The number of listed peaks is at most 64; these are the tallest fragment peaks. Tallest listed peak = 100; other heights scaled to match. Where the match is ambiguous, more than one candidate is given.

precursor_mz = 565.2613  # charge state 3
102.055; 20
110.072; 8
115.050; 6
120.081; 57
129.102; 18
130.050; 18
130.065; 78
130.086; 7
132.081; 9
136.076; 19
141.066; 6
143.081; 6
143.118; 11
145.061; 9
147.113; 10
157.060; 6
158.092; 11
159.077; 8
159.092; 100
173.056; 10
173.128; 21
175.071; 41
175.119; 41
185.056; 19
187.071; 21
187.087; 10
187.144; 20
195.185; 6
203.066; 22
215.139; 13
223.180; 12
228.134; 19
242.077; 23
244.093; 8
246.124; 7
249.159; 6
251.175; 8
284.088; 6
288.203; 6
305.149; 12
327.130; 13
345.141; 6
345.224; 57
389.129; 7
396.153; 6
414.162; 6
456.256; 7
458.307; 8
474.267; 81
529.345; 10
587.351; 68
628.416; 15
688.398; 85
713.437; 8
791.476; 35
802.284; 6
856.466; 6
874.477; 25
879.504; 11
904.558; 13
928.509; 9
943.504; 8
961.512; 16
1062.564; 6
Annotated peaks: 175.12 -> y1, 288.20 -> y2, 345.22 -> y3, 474.27 -> y4, 587.35 -> y5, 688.40 -> y6, 874.48 -> y7, 961.51 -> y8, 1062.56 -> y9, 203.07 -> b2, 389.13 -> b4, 158.09 -> y1-NH3, 456.26 -> y4-H2O, 856.47 -> y7-H2O, 943.50 -> y8-H2O, 185.06 -> b2-H2O, 242.08 -> b3-H2O, 802.28 -> b9-H2O, 175.07 -> a2, 145.06 -> internal-SG, 159.08 -> internal-GE-CO, 173.06 -> internal-N[+0.9840]G, 187.07 -> internal-GE, 187.14 -> internal-TL-CO, 215.14 -> internal-TL, 244.09 -> internal-N[+0.9840]GA, 345.14 -> internal-N[+0.9840]GAT, 102.06 -> E immonium, 159.09 -> W immonium
Top candidate: DSGEN[+0.9840]GATSWTLEGLR [0.95]
PTMs: deamidation on N5
Protein: RNA polymerase II transcriptional coactivator (Ssb-c31a, Q9VLR5)
Protein positions: 40-55
Taxon: Drosophila melanogaster
Precursor neutral mass: 1692.762 Da
Order not shown by the fragments: D1-S2, G3-E4, N5-A7

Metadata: Source organism: Drosophila melanogaster. The proteins were cleaved with trypsin. Peptides were fragmented with HCD and the spectra were recorded on Q Exactive.